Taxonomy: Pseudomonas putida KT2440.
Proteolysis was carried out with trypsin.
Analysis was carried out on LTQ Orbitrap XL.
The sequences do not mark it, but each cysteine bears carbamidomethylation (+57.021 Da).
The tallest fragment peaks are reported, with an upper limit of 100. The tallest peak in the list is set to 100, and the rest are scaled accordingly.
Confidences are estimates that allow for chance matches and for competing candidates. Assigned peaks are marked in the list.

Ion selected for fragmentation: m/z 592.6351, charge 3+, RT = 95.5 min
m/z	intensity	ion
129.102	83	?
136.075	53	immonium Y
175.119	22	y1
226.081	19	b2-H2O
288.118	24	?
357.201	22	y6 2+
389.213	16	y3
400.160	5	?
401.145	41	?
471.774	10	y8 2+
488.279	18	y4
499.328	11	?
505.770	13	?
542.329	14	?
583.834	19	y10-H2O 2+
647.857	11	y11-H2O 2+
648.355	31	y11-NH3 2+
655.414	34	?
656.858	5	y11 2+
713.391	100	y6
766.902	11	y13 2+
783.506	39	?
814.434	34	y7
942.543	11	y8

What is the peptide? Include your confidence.
ENGYQEIKTPQVVDR
Match confidence: almost certain

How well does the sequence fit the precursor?
m/z calculated: 592.6356. Resulting error: -0.8 ppm.